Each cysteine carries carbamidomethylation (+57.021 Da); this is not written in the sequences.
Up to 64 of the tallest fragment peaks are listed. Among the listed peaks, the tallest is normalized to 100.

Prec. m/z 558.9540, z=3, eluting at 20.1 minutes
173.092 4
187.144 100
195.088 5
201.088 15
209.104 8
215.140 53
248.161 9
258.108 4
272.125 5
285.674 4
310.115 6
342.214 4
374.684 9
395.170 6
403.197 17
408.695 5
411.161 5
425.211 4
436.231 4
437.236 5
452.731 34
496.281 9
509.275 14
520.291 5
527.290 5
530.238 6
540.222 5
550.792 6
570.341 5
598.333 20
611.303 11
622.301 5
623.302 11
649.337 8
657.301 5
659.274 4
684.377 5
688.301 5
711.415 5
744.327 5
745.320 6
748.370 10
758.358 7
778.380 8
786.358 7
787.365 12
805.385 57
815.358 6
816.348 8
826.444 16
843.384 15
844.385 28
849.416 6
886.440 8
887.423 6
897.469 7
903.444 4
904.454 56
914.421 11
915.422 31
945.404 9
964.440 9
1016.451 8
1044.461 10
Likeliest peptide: AAIRDAIDAEEMNKK
Assignment confidence: 0.99
Mods: none | Calculated mass: 1673.8407 Da | Precursor error: -0.3 ppm | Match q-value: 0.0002 | Precursor neutral mass: 1673.840 Da | Order taken from the database: A1-D5, M12-K15
Interpreted peaks: {"y7(2+)": 425.211, "b5-H2O": 509.275, "y4": 520.291, "b5": 527.290, "a6": 570.341, "b6": 598.333, "y11-H2O(2+)": 623.302, "y5": 649.337, "b7": 711.415, "y6": 778.380, "b8": 826.444, "y7": 849.416, "b9": 897.469, "y8": 964.440}

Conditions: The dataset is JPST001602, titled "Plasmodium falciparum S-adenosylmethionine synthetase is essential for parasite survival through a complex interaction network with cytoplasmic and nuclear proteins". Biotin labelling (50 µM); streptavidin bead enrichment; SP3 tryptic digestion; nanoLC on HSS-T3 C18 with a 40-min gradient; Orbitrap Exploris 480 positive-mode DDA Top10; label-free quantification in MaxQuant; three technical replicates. Experimental condition: organism: Plasmodium falciparum; strain: NF54; extract: streptavidin pull-down of biotinylated proteins; method: nanoLC-MS/MS Orbitrap Exploris 480 DDA positive mode. The proteins had been digested by trypsin. Note that fragmentation was by HCD.